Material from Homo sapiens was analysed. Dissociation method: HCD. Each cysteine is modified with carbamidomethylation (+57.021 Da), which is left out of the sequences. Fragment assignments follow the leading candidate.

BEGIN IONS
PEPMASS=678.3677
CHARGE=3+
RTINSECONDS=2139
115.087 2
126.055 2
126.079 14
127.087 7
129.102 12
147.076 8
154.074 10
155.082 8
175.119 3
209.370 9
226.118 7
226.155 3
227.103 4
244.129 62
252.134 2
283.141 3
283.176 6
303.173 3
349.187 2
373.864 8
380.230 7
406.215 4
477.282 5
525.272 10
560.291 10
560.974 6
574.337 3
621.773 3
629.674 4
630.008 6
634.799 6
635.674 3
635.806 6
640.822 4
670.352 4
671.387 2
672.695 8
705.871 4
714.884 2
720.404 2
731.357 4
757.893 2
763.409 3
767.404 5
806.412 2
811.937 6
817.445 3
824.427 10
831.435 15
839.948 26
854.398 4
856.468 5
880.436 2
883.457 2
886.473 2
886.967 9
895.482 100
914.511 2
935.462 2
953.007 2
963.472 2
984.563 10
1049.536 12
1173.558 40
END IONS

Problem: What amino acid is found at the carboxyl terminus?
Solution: Lysine, K.

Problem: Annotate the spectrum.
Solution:
- y1-H2O, 129.10
- b2, 226.16
- GPP internal, 252.13
- PQG internal, 283.14
- PGK internal, 283.18
- b6²⁺, 303.17
- GPPP internal, 349.19
- PPGK internal, 380.23
- PPPGK internal, 477.28
- y11²⁺, 525.27
- PPPPGK internal, 574.34
- y20³⁺, 635.67
- y7, 670.35
- prec-NH3³⁺, 672.70
- y15-H2O²⁺, 705.87
- y15²⁺, 714.88
- y16²⁺, 763.41
- y8, 767.40
- y9-H2O, 806.41
- y17²⁺, 811.94
- y9, 824.43
- y18-H2O²⁺, 831.44
- b9, 856.47
- y10-NH3, 935.46
- y20²⁺, 953.01
- b10, 984.56
- y11, 1049.54

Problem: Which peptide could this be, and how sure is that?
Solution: KPQGPPPPGKPQGPPPQGGSK [99%]